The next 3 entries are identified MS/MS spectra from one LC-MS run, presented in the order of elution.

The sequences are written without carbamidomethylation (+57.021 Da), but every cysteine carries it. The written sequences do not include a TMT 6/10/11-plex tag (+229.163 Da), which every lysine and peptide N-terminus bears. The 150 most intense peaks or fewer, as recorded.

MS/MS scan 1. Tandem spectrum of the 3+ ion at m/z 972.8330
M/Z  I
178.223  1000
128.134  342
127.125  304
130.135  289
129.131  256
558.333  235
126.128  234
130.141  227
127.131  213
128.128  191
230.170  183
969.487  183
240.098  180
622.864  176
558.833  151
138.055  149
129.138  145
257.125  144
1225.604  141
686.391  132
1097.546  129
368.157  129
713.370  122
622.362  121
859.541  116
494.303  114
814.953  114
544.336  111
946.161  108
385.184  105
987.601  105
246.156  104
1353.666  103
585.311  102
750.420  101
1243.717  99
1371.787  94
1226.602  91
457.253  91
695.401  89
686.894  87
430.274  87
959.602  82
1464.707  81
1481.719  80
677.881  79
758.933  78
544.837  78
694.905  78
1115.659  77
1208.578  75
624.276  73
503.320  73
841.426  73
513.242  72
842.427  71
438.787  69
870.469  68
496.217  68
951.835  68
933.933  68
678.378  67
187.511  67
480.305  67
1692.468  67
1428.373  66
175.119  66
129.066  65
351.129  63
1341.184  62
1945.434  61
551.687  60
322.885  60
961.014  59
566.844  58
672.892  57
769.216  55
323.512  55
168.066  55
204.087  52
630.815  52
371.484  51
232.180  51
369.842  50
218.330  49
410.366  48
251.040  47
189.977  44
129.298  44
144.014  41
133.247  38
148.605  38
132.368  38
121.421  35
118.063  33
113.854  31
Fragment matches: reporter ion (126.128); reporter ion (127.125); reporter ion (127.131); reporter ion (128.128); reporter ion (128.134); reporter ion (129.131); reporter ion (129.138); reporter ion (130.135); reporter ion (130.141); y1 (175.119); intact tag (230.170); y2 (246.156); int(QQQ) (385.184); b4++ (430.274); y4-CH4SO (457.253); b5++ (494.303); int(QQQQ) (513.242); b6++ (558.333); b6++ 13C (558.833); y5-CH4SO (585.311); b7++ (622.362); b7++ 13C (622.864); b8-NH3++ (677.881); b8-NH3++ 13C (678.378); b8++ (686.391); b8++ 13C (686.894); y6-CH4SO (713.370); b9++ (750.420); y7-CH4SO (841.426); y7-CH4SO 13C (842.427); b4 (859.541); a5 (959.602); y8-CH4SO (969.487); b5 (987.601); y9-CH4SO (1097.546); b6 (1115.659); y10-CH4SO (1225.604); y10-CH4SO 13C (1226.602); b7 (1243.717); y11-CH4SO (1353.666); b8 (1371.787); y12-CH4SO (1481.719)
Leading candidate: GKSQQQQQQQQQQQQQQM(ox)AR
Confidence in the match: probable

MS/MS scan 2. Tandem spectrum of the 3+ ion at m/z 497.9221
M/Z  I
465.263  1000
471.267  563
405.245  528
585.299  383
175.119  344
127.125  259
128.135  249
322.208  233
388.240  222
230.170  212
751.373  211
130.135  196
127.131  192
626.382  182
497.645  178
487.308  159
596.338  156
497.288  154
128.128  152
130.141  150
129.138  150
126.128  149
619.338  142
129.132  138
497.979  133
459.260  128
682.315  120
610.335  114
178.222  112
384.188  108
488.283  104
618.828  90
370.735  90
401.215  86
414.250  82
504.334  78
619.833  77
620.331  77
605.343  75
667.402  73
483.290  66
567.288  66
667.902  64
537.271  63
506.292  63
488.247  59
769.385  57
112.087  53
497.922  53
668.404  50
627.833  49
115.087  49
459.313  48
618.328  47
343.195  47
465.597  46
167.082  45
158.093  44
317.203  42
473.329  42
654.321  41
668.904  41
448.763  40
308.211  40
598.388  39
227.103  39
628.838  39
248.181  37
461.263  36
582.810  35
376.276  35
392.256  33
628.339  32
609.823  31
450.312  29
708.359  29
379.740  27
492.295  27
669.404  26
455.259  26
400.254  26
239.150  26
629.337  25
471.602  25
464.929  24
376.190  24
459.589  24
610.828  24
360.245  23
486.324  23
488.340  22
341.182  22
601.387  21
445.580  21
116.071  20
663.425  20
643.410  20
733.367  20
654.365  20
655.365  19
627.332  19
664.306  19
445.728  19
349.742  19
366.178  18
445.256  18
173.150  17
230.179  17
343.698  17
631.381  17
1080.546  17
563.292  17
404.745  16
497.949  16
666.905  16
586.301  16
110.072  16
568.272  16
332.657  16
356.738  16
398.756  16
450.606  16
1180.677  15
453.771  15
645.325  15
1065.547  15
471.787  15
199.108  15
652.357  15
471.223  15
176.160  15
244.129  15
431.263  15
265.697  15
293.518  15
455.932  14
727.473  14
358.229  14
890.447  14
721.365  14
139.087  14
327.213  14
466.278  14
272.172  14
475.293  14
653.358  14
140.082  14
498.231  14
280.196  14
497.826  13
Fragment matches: immonium R-NH3 (112.087); reporter ion (126.128); reporter ion (127.125); reporter ion (127.131); reporter ion (128.128); reporter ion (128.135); reporter ion (129.132); reporter ion (129.138); reporter ion (130.135); reporter ion (130.141); y1-NH3 (158.093); y1 (175.119); int(PE-CO) (199.108); int(PE) (227.103); intact tag (230.170); b1 (317.203); b4++ (322.208); int(AVR) (327.213); a2 (360.245); b5++ (370.735); y7-H3PO4++ (376.190); y3-NH3 (384.188); b2 (388.240); y3 (401.215); b6-H3PO4++ (405.245); b7-H3PO4++ (453.771); a3 (459.313); precursor-H3PO4+++ (465.263); precursor-H3PO4+++ 13C (465.597); y4-NH3 (471.223); b3 (487.308); y4 (488.247); precursor+++ (497.922); b8-H2O++ (537.271); y5-H2O (567.288); y5-NH3 (568.272); y5 (585.299); y5 13C (586.301); b10-H3PO4++ (610.335); b4-NH3 (626.382); b4 (643.410); y6-H3PO4 (654.321); y7-H3PO4 (751.373)
Leading candidate: SAVRPS(ph)PSPER
Confidence in the match: secure

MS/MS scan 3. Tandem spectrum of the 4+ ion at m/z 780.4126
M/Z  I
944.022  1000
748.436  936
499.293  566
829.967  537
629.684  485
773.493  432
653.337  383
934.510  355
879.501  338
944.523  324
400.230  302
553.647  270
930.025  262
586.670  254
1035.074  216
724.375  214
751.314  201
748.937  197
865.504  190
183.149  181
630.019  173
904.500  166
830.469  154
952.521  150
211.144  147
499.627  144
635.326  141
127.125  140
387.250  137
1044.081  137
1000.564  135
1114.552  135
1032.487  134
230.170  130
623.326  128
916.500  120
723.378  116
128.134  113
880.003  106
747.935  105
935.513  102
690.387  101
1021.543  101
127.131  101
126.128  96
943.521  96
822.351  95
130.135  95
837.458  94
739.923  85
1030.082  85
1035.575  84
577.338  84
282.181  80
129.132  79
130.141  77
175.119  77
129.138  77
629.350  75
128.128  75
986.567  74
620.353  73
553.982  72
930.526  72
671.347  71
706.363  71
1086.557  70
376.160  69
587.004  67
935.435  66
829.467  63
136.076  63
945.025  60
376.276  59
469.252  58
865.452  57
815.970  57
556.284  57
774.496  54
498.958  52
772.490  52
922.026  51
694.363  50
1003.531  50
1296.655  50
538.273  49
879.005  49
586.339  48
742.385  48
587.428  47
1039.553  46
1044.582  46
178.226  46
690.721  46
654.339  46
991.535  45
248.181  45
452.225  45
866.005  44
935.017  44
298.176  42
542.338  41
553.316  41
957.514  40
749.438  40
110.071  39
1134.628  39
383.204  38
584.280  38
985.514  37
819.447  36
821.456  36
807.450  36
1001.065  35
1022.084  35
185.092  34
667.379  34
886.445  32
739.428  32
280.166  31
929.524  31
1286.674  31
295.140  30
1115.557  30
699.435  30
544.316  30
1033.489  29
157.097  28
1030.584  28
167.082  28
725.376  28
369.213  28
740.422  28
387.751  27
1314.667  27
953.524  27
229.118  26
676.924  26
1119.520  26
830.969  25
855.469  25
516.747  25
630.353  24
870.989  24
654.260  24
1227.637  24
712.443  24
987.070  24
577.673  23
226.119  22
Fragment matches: reporter ion (126.128); reporter ion (127.125); reporter ion (127.131); reporter ion (128.128); reporter ion (128.134); reporter ion (129.132); reporter ion (129.138); reporter ion (130.135); reporter ion (130.141); immonium Y (136.076); int(PS-CO) (157.097); int(PS-H2O) (167.082); y1 (175.119); int(PL-CO) (183.149); int(PS) (185.092); int(PL) (211.144); int(PQ) (226.119); int(LD) (229.118); intact tag (230.170); int(PSL-H2O) (280.166); int(PLA) (282.181); int(PSL) (298.176); int(SPLA) (369.213); y6++ (376.160); y3-NH3 (383.204); b3++ (387.250); b3++ 13C (387.751); y3 (400.230); y4-H3PO4 (469.252); b10+++ (499.293); b10+++ 13C (499.627); y9++ (516.747); b6++ (542.338); b11+++ (553.647); b11+++ 13C (553.982); y5-H3PO4 (556.284); b12+++ (586.670); b12+++ 13C (587.004); b1 (587.428); b13+++ (629.684); b13+++ 13C (630.019); b13+++ 13C2 (630.353); y6-H3PO4 (653.337); y5 (654.260); y6-H3PO4 13C (654.339); b14+++ (667.379); y7-H3PO4 (724.375); y7-H3PO4 13C (725.376); b10-H2O++ (739.428); b10-NH3++ (739.923); b10-NH3++ 13C (740.422); b10++ (748.436); b10++ 13C (748.937); b10++ 13C2 (749.438); y6 (751.314); b3 (773.493); b3 13C (774.496); b11-NH3++ (821.456); y7 (822.351); b11++ (829.967); b11++ 13C (830.469); b11++ 13C2 (830.969); y8-H3PO4 (837.458); b12-NH3++ (870.989); b12++ (879.501); b12++ 13C (880.003); y9-H3PO4 (934.510); y8 (935.435); y9-H3PO4 13C (935.513); b13++ (944.022); b13++ 13C (944.523); b13++ 13C2 (945.025); b14++ (1000.564); b14++ 13C (1001.065); y10-H3PO4 (1021.543); y9 (1032.487); y9 13C (1033.489); b15-H2O++ (1035.074); b15-H2O++ 13C (1035.575); b15++ (1044.081); b15++ 13C (1044.582); y10 (1119.520); y11-H3PO4 (1134.628)
Leading candidate: KADGPRPSLDYVELSPLAPSS(ph)PQR
Confidence in the match: probable

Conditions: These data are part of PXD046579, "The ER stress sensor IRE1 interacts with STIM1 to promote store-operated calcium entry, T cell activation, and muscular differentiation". Sample from Mus musculus. Phosphoproteomic comparison of IRE1 knockout mouse embryonic fibroblasts with knockout cells re-expressing HA-tagged IRE1, grown in 25 mM glucose medium. Biological replicates of both genotypes were TMT-labelled, pooled and analysed in a single multiplexed run after phosphopeptide enrichment. Experimental condition: strain: mouse embryonic fibroblasts; material: cells; medium: 25 mM glucose medium; extract: Fe-NTA phosphopeptide enrichment; mixed genotypes: IRE1 knockout and IRE1 knockout with IRE1-HA re-expression. The digestion used trypsin. Spectra were recorded on Orbitrap Fusion Lumos using HCD fragmentation.